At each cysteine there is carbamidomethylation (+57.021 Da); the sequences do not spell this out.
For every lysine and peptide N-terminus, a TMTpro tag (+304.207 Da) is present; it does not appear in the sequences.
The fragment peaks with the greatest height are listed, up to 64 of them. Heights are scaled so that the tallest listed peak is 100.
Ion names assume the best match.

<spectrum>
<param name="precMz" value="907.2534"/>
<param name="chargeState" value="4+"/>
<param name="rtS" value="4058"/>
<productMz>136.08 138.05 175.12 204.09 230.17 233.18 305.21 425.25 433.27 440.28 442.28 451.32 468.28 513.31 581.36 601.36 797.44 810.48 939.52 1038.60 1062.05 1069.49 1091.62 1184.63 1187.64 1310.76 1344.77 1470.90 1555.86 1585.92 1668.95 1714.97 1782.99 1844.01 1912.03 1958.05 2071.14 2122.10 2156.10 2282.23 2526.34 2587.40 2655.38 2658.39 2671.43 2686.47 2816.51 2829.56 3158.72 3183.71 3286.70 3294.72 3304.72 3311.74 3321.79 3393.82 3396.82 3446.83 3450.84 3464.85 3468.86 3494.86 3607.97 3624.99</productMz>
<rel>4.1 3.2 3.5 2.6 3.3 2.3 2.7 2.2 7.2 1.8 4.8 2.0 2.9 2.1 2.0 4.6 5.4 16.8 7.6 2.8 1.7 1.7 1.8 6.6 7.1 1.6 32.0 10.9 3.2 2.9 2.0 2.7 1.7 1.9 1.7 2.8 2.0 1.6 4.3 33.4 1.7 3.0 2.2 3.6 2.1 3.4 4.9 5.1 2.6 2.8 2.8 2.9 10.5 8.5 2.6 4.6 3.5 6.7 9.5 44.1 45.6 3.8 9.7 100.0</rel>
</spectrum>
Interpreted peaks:
136.08	immonium Y
175.12	y1
305.21	cleaved tag
425.25	y4-NH3
440.28	a1
442.28	y4
468.28	b1
513.31	y5
581.36	b2
797.44	b4
810.48	y8
939.52	y9
1038.60	y10
1344.77	b6
1470.90	y11
1555.86	b8
1585.92	y12
1668.95	b9
1714.97	y13
1782.99	b10
1844.01	y14
1912.03	b11
1958.05	y15
2071.14	y16
2156.10	b13
2282.23	y18
2816.51	b16
2829.56	y20
3158.72	y23
3321.79	b22-NH3
Plausible peptides:
1. YLTDKDPNLNEEDKVEPSLAPGIR | 99%
Measured neutral mass: 3624.984 Da
Stretches of unproven order: T3-D4, K5-D6, P7-N8, P17-L19, P21-I23

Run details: Biological source: Rattus norvegicus. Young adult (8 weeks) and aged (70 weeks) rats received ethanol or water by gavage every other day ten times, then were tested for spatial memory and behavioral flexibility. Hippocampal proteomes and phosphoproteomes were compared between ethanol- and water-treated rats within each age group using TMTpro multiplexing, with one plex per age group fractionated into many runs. The sample: material: hippocampus; time: aged (70 weeks old at start); tmt mix: ethanol gavage and water gavage rats; fraction: 1. Proteins were digested with trypsin. These spectra were measured on Q Exactive HF.